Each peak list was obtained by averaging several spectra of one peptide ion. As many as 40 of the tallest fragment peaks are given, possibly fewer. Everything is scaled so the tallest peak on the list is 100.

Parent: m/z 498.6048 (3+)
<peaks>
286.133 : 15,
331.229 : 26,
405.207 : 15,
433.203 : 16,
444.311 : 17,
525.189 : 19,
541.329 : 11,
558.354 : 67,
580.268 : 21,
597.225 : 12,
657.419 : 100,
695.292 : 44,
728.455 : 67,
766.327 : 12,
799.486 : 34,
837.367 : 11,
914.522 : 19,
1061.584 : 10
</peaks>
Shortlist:
1. VADFFDAAVNLALK (prob. 99%)
PTMs: none; Chemical formula: C70H108N16O20; Calculated mass: 1492.7926 Da; Intensity explained: 98%; Bonds covered: 9 of 13; Order not fixed by the main ion series: V1-D3, A12-K14
Assignments: 331.229 is y3, 444.311 is y4, 558.354 is y5, 657.419 is y6, 728.455 is y7, 799.486 is y8, 914.522 is y9, 1061.584 is y10, 286.133 is b3, 433.203 is b4, 580.268 is b5, 695.292 is b6, 766.327 is b7, 837.367 is b8, 541.329 is y5-NH3, 405.207 is a4, 525.189 is int. DFFD

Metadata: The origin of the sample is Zea mays. These are CID spectra.